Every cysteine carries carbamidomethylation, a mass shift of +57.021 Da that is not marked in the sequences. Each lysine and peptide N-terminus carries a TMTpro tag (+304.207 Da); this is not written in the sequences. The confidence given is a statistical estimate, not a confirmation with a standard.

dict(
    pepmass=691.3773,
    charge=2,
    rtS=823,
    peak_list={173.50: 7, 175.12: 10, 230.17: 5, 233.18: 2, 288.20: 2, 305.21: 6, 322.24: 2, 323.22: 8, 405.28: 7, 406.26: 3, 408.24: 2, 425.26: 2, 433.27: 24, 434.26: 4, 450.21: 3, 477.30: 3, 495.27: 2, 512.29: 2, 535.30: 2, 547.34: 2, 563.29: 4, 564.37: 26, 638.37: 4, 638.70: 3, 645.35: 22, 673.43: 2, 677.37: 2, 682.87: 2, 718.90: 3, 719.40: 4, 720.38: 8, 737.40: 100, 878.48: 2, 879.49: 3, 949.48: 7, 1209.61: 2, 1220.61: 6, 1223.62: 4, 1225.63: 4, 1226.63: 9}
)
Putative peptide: QPDPQSHLR
Match probability: 99%
Mods: only the fixed ones | Elemental formula: C53[13C]7H97N17[15N]2O18 | Order taken from the database: P2-D3, P4-Q5
Ion assignments: 175.12 is y1, 288.20 is y2, 305.21 is cleaved tag, 405.28 is a1, 408.24 is y3-NH3, 425.26 is y3, 433.27 is b1, 450.21 is int PQSH, 495.27 is y4-NH3, 512.29 is y4, 563.29 is int PQSHL, 645.35 is b3, 682.87 is p-NH3²⁺, 719.40 is y6-H2O, 720.38 is y6-NH3, 737.40 is y6, 949.48 is y8

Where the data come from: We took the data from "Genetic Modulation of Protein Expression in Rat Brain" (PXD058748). Sample origin: Rattus norvegicus. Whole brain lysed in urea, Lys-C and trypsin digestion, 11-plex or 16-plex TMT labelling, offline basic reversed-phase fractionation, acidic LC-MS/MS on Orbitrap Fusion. Recorded for this sample: material: whole brain. Enzyme: trypsin. MS/MS on Orbitrap Fusion, fragmentation by HCD.